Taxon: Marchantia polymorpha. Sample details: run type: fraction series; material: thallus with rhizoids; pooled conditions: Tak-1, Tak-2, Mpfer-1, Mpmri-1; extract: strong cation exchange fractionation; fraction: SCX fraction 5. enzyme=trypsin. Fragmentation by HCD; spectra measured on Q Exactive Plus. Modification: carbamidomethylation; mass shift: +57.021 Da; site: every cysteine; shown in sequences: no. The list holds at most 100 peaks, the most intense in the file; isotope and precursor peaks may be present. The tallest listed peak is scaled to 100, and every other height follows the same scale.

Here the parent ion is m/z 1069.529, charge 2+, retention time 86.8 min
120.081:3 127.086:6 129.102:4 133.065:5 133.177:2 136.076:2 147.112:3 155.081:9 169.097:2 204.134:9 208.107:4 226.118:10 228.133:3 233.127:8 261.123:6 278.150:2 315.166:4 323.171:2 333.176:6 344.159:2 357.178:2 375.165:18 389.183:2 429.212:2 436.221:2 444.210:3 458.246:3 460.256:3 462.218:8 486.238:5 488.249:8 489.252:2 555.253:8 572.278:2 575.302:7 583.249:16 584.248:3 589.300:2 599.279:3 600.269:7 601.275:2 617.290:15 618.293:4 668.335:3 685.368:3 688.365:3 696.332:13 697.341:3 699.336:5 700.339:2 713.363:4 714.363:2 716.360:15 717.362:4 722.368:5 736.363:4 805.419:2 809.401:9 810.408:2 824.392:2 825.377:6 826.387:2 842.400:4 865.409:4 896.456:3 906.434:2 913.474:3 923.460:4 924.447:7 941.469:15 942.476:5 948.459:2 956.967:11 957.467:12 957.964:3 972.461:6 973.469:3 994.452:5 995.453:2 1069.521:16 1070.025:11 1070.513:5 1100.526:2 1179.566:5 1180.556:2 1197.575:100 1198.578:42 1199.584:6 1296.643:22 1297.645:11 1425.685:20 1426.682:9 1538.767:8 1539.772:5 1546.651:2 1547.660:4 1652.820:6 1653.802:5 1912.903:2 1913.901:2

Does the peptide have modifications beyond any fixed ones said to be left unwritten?
No modifications to list.

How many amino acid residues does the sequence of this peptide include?
Peptide length = 19 residues.

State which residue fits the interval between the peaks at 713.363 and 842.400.
The match is glutamate (E): gap 129.037, residue mass 129.043.

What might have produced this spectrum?
GPAPYNLEVPQYSFLEEGK, 99%

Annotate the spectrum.
1197.575: y(10), 1198.578: y(10) iso1, 1296.643: y(11), 1425.685: y(12), 375.165: internal PYN, 1069.521: parent^2, 583.249: b(6)-NH3, 617.290: internal PYNLE, 716.360: internal PYNLEV, 941.469: b(9), 696.332: b(7)-NH3, 957.467: y(16)^2 iso1, 1070.025: parent^2 iso1, 1297.645: y(11) iso1, 956.967: y(16)^2, 226.118: b(3), 1426.682: y(12) iso1, 809.401: y(7), 155.081: b(2), 204.134: y(2), 488.249: internal PYNL, 1538.767: y(13), 462.218: y(4), 233.127: internal PY-CO, 575.302: y(5), 924.447: b(9)-NH3, 972.461: y(8), 127.086: a(2), 1652.820: y(14), 261.123: internal PY, 333.176: y(3), 825.377: b(8)-NH3, 1199.584: y(10) iso2, 1539.772: y(13) iso1, 722.368: y(6), 486.238: b(5), 1179.566: y(10)-H2O, 942.476: b(9) iso1, 842.400: b(8), 315.166: y(3)-H2O, 713.363: b(7), 208.107: b(3)-H2O, 717.362: internal PYNLEV iso1, 736.363: internal PQYSFL, 618.293: internal PYNLE iso1, 923.460: b(9)-H2O, 129.102: y(1)-H2O, 444.210: y(4)-H2O, 697.341: b(7)-NH3 iso1, 147.112: y(1), 973.469: y(8) iso1, 228.133: internal NL, 120.081: imm(F), 584.248: b(6)-NH3 iso1, 913.474: a(9), 685.368: a(7), 957.964: y(16)^2 iso2, 714.363: b(7) iso1, 389.183: internal PQY, 810.408: y(7) iso1, 357.178: internal NLE, 169.097: internal PA, 323.171: b(4), 824.392: b(8)-H2O, 489.252: internal PYNL iso1, 948.459: y(16)-NH3^2, 136.076: imm(Y), 1100.526: y(9), 826.387: b(8)-NH3 iso1, 429.212: internal PAPY

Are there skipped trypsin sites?
No site was missed.

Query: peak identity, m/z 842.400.
Peak at m/z 842.400, assigned b(8): the first 8 residues (GPAPYNLE), charge 1+.

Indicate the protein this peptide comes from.
quinol--cytochrome-c reductase (AXG93_3384s1450, A0A176WGF2), residues 278 to 296.

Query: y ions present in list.
y1, y2, y3, y4, y5, y6, y7, y8, y9, y10, y11, y12, y13, y14 and y16.